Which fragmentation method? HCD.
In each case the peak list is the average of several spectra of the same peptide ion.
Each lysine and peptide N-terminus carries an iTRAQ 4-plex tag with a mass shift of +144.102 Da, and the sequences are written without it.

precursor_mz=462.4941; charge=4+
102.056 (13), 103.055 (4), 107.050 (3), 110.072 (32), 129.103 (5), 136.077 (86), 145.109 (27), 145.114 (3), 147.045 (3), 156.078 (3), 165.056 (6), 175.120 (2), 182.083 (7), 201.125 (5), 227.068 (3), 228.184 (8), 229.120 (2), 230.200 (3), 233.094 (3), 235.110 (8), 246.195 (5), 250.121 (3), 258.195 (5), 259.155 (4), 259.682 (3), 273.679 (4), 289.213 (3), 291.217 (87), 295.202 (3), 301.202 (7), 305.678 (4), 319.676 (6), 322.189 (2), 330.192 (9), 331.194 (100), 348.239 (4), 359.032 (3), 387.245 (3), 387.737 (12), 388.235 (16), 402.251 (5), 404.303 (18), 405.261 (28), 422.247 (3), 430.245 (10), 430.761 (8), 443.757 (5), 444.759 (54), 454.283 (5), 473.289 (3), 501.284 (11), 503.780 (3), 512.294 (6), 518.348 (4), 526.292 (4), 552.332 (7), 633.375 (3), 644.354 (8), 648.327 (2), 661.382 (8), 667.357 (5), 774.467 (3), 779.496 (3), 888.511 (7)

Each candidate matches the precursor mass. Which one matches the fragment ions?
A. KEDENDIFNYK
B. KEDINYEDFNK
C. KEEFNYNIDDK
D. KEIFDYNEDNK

Result: B, KEDINYEDFNK. Per candidate, the matched b and y ions number 5 for A, 13 for B, 2 for C and 3 for D.

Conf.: 0.99
Fragment ions: 291.217 [y1 +K], 405.261 [y2 +N], 552.332 [y3 +F], 667.357 [y4 +D], 273.679 [b2²⁺ +KE], 661.382 [b3 +D], 331.194 [b3²⁺], 774.467 [b4 +I], 387.737 [b4²⁺], 888.511 [b5 +N], 444.759 [b5²⁺], 526.292 [b6²⁺ +Y], 648.327 [b8²⁺ +ED], 387.245 [y2-H2O], 388.235 [y2-NH3], 644.354 [b3-NH3], 322.189 [b3-H2O²⁺], 201.125 [internal DI-CO], 229.120 [internal DI], 102.056 [immonium E], 136.077 [immonium Y], 145.109 [cleaved tag]